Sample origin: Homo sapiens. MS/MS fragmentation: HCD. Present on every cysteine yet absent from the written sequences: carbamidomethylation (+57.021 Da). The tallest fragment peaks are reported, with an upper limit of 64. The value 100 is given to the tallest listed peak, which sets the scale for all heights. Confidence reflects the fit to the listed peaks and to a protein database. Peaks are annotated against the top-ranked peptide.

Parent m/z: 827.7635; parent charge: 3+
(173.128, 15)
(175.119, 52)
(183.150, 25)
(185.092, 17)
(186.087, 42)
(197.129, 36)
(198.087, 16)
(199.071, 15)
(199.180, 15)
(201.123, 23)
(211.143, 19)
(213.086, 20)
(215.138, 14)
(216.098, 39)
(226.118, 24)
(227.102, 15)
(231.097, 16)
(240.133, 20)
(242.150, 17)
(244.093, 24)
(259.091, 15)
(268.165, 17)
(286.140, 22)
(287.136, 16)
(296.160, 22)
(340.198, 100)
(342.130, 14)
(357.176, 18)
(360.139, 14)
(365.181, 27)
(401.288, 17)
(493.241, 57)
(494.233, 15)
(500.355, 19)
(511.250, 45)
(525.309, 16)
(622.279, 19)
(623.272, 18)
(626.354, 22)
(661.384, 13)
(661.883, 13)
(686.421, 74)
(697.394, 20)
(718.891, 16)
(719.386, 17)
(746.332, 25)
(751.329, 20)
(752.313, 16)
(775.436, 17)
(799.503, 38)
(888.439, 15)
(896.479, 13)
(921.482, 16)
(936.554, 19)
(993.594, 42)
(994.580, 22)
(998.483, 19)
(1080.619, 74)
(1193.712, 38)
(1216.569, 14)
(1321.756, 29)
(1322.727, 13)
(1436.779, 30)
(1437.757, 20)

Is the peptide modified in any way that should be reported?
Yes, report cyclisation to pyroglutamate on the N-terminus.

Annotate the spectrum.
175.119 (y1+ +R); 401.288 (y3+ +LI); 500.355 (y4+ +V); 686.421 (y6+ +GE); 799.503 (y7+ +L); 936.554 (y8+ +H); 993.594 (y9+ +G); 1080.619 (y10+ +S); 1193.712 (y11+ +L); 1321.756 (y13+ +GA); 661.384 (y13++); 1436.779 (y14+ +D); 718.891 (y14++); 775.436 (y15++ +I); 921.482 (y17++ +EY); 296.160 (b3+ +(-17.03)-QLA); 511.250 (b5+ +NT); 493.241 (b5-H2O+); 494.233 (b5-NH3+); 622.279 (b6-H2O+); 623.272 (b6-NH3+); 751.329 (b7-H2O+); 752.313 (b7-NH3+); 197.129 (a2+); 268.165 (a3+); 173.128 (int LS-CO); 186.087 (int AN); 198.087 (int NT-H2O); 201.123 (int LS); 213.086 (int TE-H2O); 216.098 (int NT); 231.097 (int TE); 242.150 (int GAL); 244.093 (int DGA); 259.091 (int EE); 286.140 (int IDG); 287.136 (int ANT); 342.130 (int TEE-H2O); 357.176 (int IDGA); 360.139 (int TEE); 661.883 (y13++ isotope)

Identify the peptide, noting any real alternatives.
(-17.03)-QLANTEEYIDGALSGHLGEVLIR (0.99)

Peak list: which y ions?
y1, y3, y4, y6, y7, y8, y9, y10, y11, y13, y14, y15 and y17.

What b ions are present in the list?
b3 and b5.